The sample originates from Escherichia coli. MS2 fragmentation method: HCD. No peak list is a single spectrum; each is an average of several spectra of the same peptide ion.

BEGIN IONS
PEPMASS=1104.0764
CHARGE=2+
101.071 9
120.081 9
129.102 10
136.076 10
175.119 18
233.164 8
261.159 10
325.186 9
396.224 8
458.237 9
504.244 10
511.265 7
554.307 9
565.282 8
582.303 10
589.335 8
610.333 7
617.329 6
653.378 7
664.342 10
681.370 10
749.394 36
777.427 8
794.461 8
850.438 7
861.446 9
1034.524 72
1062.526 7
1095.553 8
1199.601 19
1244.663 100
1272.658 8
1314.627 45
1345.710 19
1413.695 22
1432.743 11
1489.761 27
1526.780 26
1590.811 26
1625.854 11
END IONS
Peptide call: APLNWVLVN[Deamidated]GETETGVTLHR
Confidence in the match: 90%
Also possible: none close
Mods: deamidation on N9; Monoisotopic mass: 2206.1382 Da; Intensity explained: 38%; Bond coverage: 7 of 19; Source protein: Bifunctional polymyxin resistance protein ArnA (arnA, P77398); Protein positions: 115-134; Protein's organism: Escherichia coli
Fragment matches:
- y1, 175.119
- y11, 1199.601
- y12, 1314.627
- y13, 1413.695
- y14, 1526.780
- y15, 1625.854
- b4, 396.224
- b5, 582.303
- b6, 681.370
- b7, 794.461
- b5-NH3, 565.282
- b6-NH3, 664.342
- b7-NH3, 777.427
- a5, 554.307
- a6, 653.378
- precursor-NH3^2, 1095.553
- internal PLN, 325.186
- internal PLNW, 511.265
- internal PLNWV, 610.333